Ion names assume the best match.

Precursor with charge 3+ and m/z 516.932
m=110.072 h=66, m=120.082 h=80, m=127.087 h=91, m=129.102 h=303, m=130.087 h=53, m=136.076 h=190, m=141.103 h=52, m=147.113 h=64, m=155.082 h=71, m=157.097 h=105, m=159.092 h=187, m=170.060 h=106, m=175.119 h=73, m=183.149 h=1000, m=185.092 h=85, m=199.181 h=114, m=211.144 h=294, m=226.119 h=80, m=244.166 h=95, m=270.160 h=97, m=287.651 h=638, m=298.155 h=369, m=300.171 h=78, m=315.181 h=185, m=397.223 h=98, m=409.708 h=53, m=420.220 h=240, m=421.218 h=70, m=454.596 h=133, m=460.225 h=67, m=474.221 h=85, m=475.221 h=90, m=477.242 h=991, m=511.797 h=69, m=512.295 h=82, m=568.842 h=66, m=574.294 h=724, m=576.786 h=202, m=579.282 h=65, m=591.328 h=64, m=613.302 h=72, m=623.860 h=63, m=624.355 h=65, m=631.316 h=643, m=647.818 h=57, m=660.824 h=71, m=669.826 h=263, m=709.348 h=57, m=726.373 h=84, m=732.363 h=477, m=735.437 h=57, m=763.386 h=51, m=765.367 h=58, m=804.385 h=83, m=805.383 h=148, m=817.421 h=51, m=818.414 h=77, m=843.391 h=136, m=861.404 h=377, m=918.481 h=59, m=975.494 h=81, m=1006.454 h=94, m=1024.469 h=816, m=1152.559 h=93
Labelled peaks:
127.09  internal GP-CO
136.08  Imm-Y
155.08  internal GP
159.09  Imm-W
175.12  y1
183.15  a2
211.14  b2
287.65  y6++
300.17  internal IW
315.18  internal WK
397.22  b3
420.22  y4
477.24  y5
574.29  y6
576.79  y11++
591.33  internal IWKY
613.30  y7-H2O
631.32  y7
660.82  y12-H2O++
669.83  y12++
726.37  y13++
732.36  y8
817.42  b6
843.39  y9-H2O
861.40  y9
975.49  b8
1006.45  y10-H2O
1024.47  y10
1152.56  y11
Peptide candidates:
* PIWKYETGPGGTSR, confident, 99%
PTMs: none; Molecular formula: C70H105N19O21; Bond coverage: 11 of 13; Taxon: Homo sapiens; Neutral mass: 1547.774 Da

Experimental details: Species: Homo sapiens. Sample conditions: strain: U2OS; treatment: untreated; time: 0 h; extract: His10-SUMO-2 conjugate purification (denaturing). The digest was prepared with trypsin. The technique used to fragment the peptides was HCD.